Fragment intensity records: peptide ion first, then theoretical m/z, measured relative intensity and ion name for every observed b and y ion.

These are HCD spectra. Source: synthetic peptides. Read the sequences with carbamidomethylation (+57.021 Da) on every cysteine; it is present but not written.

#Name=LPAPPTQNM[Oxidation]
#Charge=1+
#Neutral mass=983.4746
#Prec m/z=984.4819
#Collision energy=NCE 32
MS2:
211.1441 (int. 33) = b2
280.0962 (int. 26) = y2
282.1812 (int. 32) = b3
379.2340 (int. 97) = b4
408.1548 (int. 17) = y3
476.2867 (int. 18) = b5
577.3344 (int. 26) = b6
606.2552 (int. 86) = y5
703.3079 (int. 1000) = y6
705.3930 (int. 87) = b7
774.3451 (int. 77) = y7
819.4359 (int. 44) = b8
871.3978 (int. 62) = y8
END

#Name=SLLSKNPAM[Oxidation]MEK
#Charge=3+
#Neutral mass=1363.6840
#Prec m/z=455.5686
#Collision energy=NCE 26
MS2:
147.1128 (int. 54) = y1
201.1234 (int. 348) = b2
276.1554 (int. 20) = y2
314.2074 (int. 19) = b3
361.6642 (int. 59) = y6^2+
370.7187 (int. 7) = b7^2+
401.2395 (int. 8) = b4
407.1959 (int. 31) = y3
482.7332 (int. 183) = y8^2+
526.2492 (int. 409) = y9^2+
529.3344 (int. 7) = b5
554.2313 (int. 100) = y4
582.7912 (int. 1000) = y10^2+
625.2684 (int. 33) = y5
639.3333 (int. 32) = y11^2+
643.3774 (int. 64) = b6
722.3212 (int. 398) = y6
836.3641 (int. 243) = y7
964.4590 (int. 37) = y8
1051.4911 (int. 21) = y9
END

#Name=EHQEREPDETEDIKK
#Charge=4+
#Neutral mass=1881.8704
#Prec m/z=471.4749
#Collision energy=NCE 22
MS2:
147.1128 (int. 131) = y1
194.6496 (int. 917) = y3^2+
252.1630 (int. 314) = y4^2+
267.1088 (int. 346) = b2
275.2078 (int. 159) = y2
316.6843 (int. 151) = y5^2+
340.6592 (int. 20) = b5^2+
358.8486 (int. 39) = y9^3+
367.2082 (int. 600) = y6^2+
388.2918 (int. 223) = y3
395.1674 (int. 61) = b3
405.1805 (int. 97) = b6^2+
417.8461 (int. 54) = b10^3+
431.7295 (int. 177) = y7^2+
453.7068 (int. 76) = b7^2+
453.8965 (int. 108) = y11^3+
460.8603 (int. 26) = b11^3+
496.9107 (int. 210) = y12^3+
499.2026 (int. 20) = b12^3+
503.3188 (int. 1000) = y4
511.2203 (int. 535) = b8^2+
524.2100 (int. 24) = b4
537.7693 (int. 165) = y9^2+
539.5969 (int. 987) = y13^3+
575.7416 (int. 985) = b9^2+
579.5956 (int. 186) = b14^3+
585.2832 (int. 197) = y14^3+
626.2654 (int. 443) = b10^2+
632.3614 (int. 534) = y5
690.7867 (int. 142) = b11^2+
733.4091 (int. 142) = y6
748.3002 (int. 510) = b12^2+
804.8423 (int. 54) = b13^2+
END

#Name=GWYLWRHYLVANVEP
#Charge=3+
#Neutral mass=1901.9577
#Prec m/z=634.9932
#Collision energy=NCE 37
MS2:
116.0706 (int. 1000) = y1
244.1080 (int. 196) = b2
407.1714 (int. 140) = b3
500.2510 (int. 191) = b7^2+
581.7827 (int. 314) = b8^2+
638.3247 (int. 530) = b9^2+
687.8589 (int. 289) = b10^2+
723.3775 (int. 215) = b11^2+
780.3989 (int. 183) = b12^2+
999.4948 (int. 114) = b7
END

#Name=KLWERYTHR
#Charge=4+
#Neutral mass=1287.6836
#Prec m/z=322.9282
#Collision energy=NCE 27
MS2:
156.5926 (int. 24) = y2^2+
175.1190 (int. 260) = y1
312.1779 (int. 83) = y2
349.8421 (int. 19) = y7^3+
366.6986 (int. 74) = y5^2+
387.5368 (int. 56) = y8^3+
413.2256 (int. 20) = y3
431.2199 (int. 441) = y6^2+
524.2596 (int. 1000) = y7^2+
576.2889 (int. 42) = y4
END

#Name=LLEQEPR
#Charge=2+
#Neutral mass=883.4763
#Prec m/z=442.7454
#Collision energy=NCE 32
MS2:
175.1190 (int. 137) = y1
227.1754 (int. 174) = b2
272.1717 (int. 378) = y2
386.2034 (int. 34) = y6^2+
401.2143 (int. 74) = y3
529.2729 (int. 339) = y4
658.3155 (int. 1000) = y5
771.3995 (int. 288) = y6
END

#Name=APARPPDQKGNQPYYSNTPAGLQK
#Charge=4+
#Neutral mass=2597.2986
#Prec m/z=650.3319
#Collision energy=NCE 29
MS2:
147.1128 (int. 42) = y1
169.0972 (int. 49) = b2
240.1343 (int. 22) = b3
275.1714 (int. 55) = y2
307.1870 (int. 273) = y6^2+
353.1876 (int. 12) = b7^2+
357.7109 (int. 29) = y7^2+
388.2554 (int. 10) = y3
396.2354 (int. 155) = b4
417.2169 (int. 12) = b8^2+
420.8863 (int. 50) = b12^3+
445.2769 (int. 90) = y4
453.2372 (int. 118) = b13^3+
507.5917 (int. 88) = b14^3+
509.7751 (int. 13) = b10^2+
516.3140 (int. 104) = y5
539.7800 (int. 10) = y10^2+
561.9461 (int. 62) = b15^3+
566.7965 (int. 24) = b11^2+
589.3004 (int. 9) = y16^3+
590.9568 (int. 21) = b16^3+
613.3668 (int. 1000) = y6
621.3117 (int. 12) = y11^2+
628.9711 (int. 10) = b17^3+
630.8258 (int. 276) = b12^2+
662.6536 (int. 120) = b18^3+
669.8381 (int. 18) = y12^2+
679.3522 (int. 13) = b13^2+
705.3679 (int. 169) = b7
714.4145 (int. 136) = y7
760.8839 (int. 253) = b14^2+
810.7435 (int. 19) = y22^3+
828.4574 (int. 119) = y8
833.4265 (int. 66) = b8
842.4155 (int. 145) = b15^2+
843.0945 (int. 16) = y23^3+
885.9315 (int. 90) = b16^2+
915.4894 (int. 186) = y9
942.9530 (int. 207) = b17^2+
993.4769 (int. 46) = b18^2+
1078.5527 (int. 125) = y10
1132.5858 (int. 10) = b11
1241.6161 (int. 8) = y11
1260.6444 (int. 25) = b12
END